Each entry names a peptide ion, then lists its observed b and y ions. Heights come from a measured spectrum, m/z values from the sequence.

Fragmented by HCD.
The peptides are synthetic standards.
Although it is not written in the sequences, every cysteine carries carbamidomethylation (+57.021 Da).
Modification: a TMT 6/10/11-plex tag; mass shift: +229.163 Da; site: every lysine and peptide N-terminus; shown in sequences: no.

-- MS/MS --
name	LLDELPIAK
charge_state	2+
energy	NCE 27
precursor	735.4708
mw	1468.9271
Mz=343.25 abundance=34 annotation=b1
Mz=376.28 abundance=29 annotation=y1
Mz=447.31 abundance=18 annotation=y2
Mz=456.34 abundance=24 annotation=b2
Mz=571.37 abundance=77 annotation=b3
Mz=657.45 abundance=100 annotation=y4
Mz=700.41 abundance=40 annotation=b4
Mz=770.53 abundance=18 annotation=y5
Mz=813.49 abundance=73 annotation=b5
Mz=899.58 abundance=50 annotation=y6
Mz=1014.60 abundance=15 annotation=y7
Mz=1094.67 abundance=14 annotation=b8
Mz=1127.69 abundance=17 annotation=y8

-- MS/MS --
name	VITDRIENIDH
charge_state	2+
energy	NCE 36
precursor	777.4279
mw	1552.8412
Mz=156.08 abundance=44 annotation=y1
Mz=271.10 abundance=18 annotation=y2
Mz=329.24 abundance=27 annotation=b1
Mz=384.19 abundance=2 annotation=y3
Mz=407.75 abundance=6 annotation=b5²⁺
Mz=442.32 abundance=11 annotation=b2
Mz=464.29 abundance=1 annotation=b6²⁺
Mz=498.23 abundance=3 annotation=y4
Mz=528.82 abundance=13 annotation=b7²⁺
Mz=543.37 abundance=5 annotation=b3
Mz=585.84 abundance=17 annotation=b8²⁺
Mz=627.27 abundance=2 annotation=y5
Mz=642.38 abundance=10 annotation=b9²⁺
Mz=658.40 abundance=19 annotation=b4
Mz=699.89 abundance=100 annotation=b10²⁺
Mz=740.36 abundance=1 annotation=y6
Mz=814.50 abundance=2 annotation=b5
Mz=896.46 abundance=7 annotation=y7
Mz=1056.63 abundance=3 annotation=b7
Mz=1112.53 abundance=3 annotation=y9
Mz=1170.67 abundance=5 annotation=b8
Mz=1225.62 abundance=7 annotation=y10
Mz=1283.75 abundance=1 annotation=b9
Mz=1398.78 abundance=13 annotation=b10

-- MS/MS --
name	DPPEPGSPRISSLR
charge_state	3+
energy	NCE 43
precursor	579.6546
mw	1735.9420
Mz=175.12 abundance=45 annotation=y1
Mz=288.20 abundance=3 annotation=y2
Mz=345.20 abundance=100 annotation=b1
Mz=375.24 abundance=4 annotation=y3
Mz=414.76 abundance=7 annotation=y7²⁺
Mz=442.25 abundance=38 annotation=b2
Mz=458.27 abundance=2 annotation=y8²⁺
Mz=462.27 abundance=9 annotation=y4
Mz=486.78 abundance=1 annotation=y9²⁺
Mz=535.31 abundance=55 annotation=y10²⁺
Mz=539.30 abundance=2 annotation=b3
Mz=575.35 abundance=10 annotation=y5
Mz=581.81 abundance=1 annotation=b9²⁺
Mz=599.83 abundance=3 annotation=y11²⁺
Mz=648.36 abundance=13 annotation=y12²⁺
Mz=668.35 abundance=21 annotation=b4
Mz=696.88 abundance=39 annotation=y13²⁺
Mz=725.38 abundance=2 annotation=b12²⁺
Mz=765.40 abundance=1 annotation=b5
Mz=822.42 abundance=1 annotation=b6
Mz=1069.61 abundance=2 annotation=y10